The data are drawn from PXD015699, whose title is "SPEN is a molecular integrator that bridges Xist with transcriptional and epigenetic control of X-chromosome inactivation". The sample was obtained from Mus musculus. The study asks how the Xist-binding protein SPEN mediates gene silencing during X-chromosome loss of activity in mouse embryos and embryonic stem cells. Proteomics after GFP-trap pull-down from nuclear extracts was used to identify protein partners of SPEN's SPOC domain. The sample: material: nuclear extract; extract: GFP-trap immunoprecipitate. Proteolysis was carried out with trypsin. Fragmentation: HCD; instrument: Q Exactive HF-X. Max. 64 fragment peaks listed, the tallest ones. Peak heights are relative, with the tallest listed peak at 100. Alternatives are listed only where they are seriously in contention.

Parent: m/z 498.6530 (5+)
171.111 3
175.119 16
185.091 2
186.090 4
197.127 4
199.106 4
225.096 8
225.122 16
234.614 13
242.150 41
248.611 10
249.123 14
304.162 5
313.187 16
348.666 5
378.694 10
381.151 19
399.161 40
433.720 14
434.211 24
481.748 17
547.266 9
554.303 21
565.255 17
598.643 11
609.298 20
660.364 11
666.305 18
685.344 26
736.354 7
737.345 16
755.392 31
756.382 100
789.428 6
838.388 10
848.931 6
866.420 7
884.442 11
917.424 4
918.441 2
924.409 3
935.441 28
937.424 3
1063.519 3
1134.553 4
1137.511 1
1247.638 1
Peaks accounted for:
175.119 y1 +R
304.162 y2 +E
565.255 y5 +SSS
666.305 y6 +T
737.345 y7 +A
838.388 y8 +T
935.441 y9 +P
1063.519 y10 +K
1247.638 y12 +LA
848.931 y17²⁺
598.643 y18³⁺ +P
225.096 b2 +HS
399.161 b4 +SS
248.611 b5²⁺ +P
609.298 b6 +L
348.666 b7²⁺ +S
917.424 y9-H2O
381.151 b4-H2O
Best hit: HSSSPLSPGGPTHLAKPTATSSSER 0.99
Mods: none | Chemical formula: C104H169N33O38 | Monoisotopic mass: 2488.2306 Da | Cleavages seen: 15 of 24 | Taxon: Mus musculus
Further peaks fit a co-eluting peptide: LQAMHLER/2 at m/z 499.27, with b2 242.150, b3 313.187, y4 554.303, y5 685.344, y6 756.382, y7 884.442